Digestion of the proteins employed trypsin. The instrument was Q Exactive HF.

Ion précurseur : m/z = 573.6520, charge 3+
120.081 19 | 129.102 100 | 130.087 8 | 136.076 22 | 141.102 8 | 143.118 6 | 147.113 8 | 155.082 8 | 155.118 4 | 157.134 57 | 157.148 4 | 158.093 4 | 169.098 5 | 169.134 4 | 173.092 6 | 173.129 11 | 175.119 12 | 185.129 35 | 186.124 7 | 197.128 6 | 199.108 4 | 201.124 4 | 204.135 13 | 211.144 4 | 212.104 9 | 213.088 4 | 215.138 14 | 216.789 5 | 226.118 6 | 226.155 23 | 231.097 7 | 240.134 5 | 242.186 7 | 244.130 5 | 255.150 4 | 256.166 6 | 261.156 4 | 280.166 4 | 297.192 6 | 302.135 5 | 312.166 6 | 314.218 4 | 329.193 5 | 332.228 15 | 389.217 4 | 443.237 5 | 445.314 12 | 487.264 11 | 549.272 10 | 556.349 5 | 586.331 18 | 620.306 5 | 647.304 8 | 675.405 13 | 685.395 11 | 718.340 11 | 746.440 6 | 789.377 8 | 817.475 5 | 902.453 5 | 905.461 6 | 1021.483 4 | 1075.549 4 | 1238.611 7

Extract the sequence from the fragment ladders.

Precursor: m/z 573.6520; charge: 3+; neutral mass: 1717.934 Da.

In the y series, reading runs from the C-terminus and begins at water plus a proton (19.018):
y1 147.113: +128.095 = K
y2 204.135: +57.022 = G
y3 332.228: +128.093 = K
y4 445.314: +113.086 = L/I
y6 675.405: +230.091 = a mass that would fit E + T, or M + V
y7 746.440: +71.035 = A
y8 817.475: +71.035 = A
y10 1075.549: +258.074 = possibly E + E
y11 1238.611: +163.062 = Y
From the last y ion up to MH+: 480.33 = an unassigned stretch

b series, read from the N-terminus, beginning at a proton (1.007):
b2 185.129: +184.122 = a mass that would fit A + L/I
b3 256.166: +71.037 = A
b ion 902.453: +646.287 = an unassigned stretch

Given the precursor mass, the b ion at 256.166 and the y ion at 1238.611 break bonds that are 225.17 apart: an unassigned stretch

What the steps support is <184.122>A<225.17>Y<258.074>AA<230.091>LKGK; they leave the rest open. Read L as L or I.

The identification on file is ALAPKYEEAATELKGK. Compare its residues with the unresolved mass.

- AL: calculated 184.121, observed 184.122
- PK: calculated 225.148, observed 225.17
- EE: calculated 258.085, observed 258.074
- TE: calculated 230.090, observed 230.091
The whole peptide comes to 1717.925 Da, against 1717.934 measured.

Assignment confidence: fairly confident
Fragment matches:
- y1-H2O, 129.102
- a2, 157.134
- b2, 185.129
- Imm-Y, 136.076
- y3, 332.228
- y6, 675.405
- y2, 204.135
- y4, 445.314
- int. PKYEEA, 718.340
- y1, 147.113
- y1-NH3, 130.087
- int. PKYEE, 647.304
- y11, 1238.611
- y2-H2O, 186.124
- y7, 746.440
- b3, 256.166
- int. AAT-H2O, 226.118
- int. APK, 297.192
- y5-H2O, 556.349
- b8, 902.453
- int. ATE, 302.135
- y8, 817.475
- int. AAT, 244.130
- y3-H2O, 314.218
- y10, 1075.549
- int. PKY, 389.217